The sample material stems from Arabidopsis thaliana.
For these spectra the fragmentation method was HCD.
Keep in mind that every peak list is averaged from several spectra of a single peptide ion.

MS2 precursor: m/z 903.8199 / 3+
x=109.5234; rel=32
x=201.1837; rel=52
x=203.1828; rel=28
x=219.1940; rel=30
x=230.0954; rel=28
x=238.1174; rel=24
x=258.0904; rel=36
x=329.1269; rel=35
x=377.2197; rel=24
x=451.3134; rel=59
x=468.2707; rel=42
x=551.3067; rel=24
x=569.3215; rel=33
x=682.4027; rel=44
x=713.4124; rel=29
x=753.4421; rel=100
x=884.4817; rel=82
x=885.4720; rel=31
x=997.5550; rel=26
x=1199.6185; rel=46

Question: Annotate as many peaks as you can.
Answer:
y1 +K[iTRAQ8plex] 451.31
y3 +FD 713.41
b1 +[iTRAQ8plex]-Y 468.27
b2 +T 569.32
b3 +I 682.40
b4 +A 753.44
b5 +M 884.48
b6 +L 997.56
b8 +SD 1199.62
b2-H2O 551.31
PC[Carbamidomethyl]-CO internal 230.10
PC[Carbamidomethyl] internal 258.09
PC[Carbamidomethyl]A internal 329.13
b5 isotope 885.47

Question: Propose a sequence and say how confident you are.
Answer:
1. [iTRAQ8plex]-YTIAMLSDPC[Carbamidomethyl]AALSVVFDK[iTRAQ8plex] (confidence 99%)

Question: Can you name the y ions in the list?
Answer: y1 and y3.

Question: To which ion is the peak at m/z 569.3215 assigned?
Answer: The ion at m/z 569.3215 is b2, corresponding to the first 2 residues (YT), charge 1+.